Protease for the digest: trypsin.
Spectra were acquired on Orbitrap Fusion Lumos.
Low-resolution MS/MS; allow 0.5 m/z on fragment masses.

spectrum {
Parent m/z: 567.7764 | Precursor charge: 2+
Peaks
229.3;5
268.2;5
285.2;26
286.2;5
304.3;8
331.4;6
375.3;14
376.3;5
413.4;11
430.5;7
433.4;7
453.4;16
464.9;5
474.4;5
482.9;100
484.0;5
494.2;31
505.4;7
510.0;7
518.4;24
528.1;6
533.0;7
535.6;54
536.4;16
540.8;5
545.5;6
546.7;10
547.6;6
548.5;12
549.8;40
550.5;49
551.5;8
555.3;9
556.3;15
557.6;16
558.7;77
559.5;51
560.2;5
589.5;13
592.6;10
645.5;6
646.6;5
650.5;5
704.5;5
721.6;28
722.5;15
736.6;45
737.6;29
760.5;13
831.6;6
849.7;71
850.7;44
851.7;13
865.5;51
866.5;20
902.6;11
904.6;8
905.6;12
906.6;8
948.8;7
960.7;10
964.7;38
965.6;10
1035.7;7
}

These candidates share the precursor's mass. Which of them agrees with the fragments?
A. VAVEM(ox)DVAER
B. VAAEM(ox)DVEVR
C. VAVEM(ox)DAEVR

It is A, VAVEM(ox)DVAER. Per candidate, the matched b and y ions number 15 for A, 5 for B and 11 for C.

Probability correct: 99%
Peak annotations: 304.3 is y2 | 375.3 is y3 | 376.3 is y3 isotope | 433.4 is y7++ | 474.4 is y4 | 482.9 is y8++ | 518.4 is y9++ or a5 | 558.7 is parent-H2O++ | 589.5 is y5 | 736.6 is y6 | 760.5 is b7 | 831.6 is b8 | 865.5 is y7 | 866.5 is y7 isotope | 960.7 is b9 | 964.7 is y8 | 965.6 is y8 isotope | 1035.7 is y9